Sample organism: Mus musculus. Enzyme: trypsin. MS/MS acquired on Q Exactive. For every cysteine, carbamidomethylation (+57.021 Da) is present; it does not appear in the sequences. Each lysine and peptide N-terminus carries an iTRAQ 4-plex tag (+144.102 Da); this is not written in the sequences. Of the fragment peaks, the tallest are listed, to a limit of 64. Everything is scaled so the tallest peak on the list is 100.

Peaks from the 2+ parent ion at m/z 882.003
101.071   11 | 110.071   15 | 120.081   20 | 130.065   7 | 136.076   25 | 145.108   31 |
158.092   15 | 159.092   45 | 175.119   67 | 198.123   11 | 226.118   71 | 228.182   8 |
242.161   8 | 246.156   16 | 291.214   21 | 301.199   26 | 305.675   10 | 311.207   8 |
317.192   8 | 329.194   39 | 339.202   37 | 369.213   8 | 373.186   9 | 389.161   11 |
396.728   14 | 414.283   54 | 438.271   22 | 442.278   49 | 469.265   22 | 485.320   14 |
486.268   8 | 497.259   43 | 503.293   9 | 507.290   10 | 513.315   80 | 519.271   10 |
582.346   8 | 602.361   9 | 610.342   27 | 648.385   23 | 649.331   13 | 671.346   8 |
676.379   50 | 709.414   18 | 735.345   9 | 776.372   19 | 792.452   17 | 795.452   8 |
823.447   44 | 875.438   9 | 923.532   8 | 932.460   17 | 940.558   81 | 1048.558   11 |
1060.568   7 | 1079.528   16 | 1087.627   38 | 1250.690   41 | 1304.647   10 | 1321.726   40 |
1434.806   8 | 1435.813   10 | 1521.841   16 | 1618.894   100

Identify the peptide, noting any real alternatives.
PSIAYFPQIVSVAAR [very high, 99%]

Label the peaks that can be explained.
immonium Q = 101.071, immonium F = 120.081, immonium Y = 136.076, intact tag = 145.108, y1-NH3 = 158.092, y1 = 175.119, PQ-CO internal = 198.123, PQ internal = 226.118, b1 = 242.161, y2 = 246.156, a2 = 301.199, y3 = 317.192, b2 = 329.194, PQI internal = 339.202, FPQ internal = 373.186, a3 = 414.283, PQIV internal = 438.271, b3 = 442.278, a4 = 485.320, y5-NH3 = 486.268, y5 = 503.293, b4 = 513.315, y6 = 602.361, a5 = 648.385, b5 = 676.379, a6 = 795.452, b6 = 823.447, y9-NH3 = 923.532, y9 = 940.558, b8 = 1048.558, y10 = 1087.627, y11 = 1250.690, y12 = 1321.726, y13 = 1434.806, y13 isotope = 1435.813, y14 = 1521.841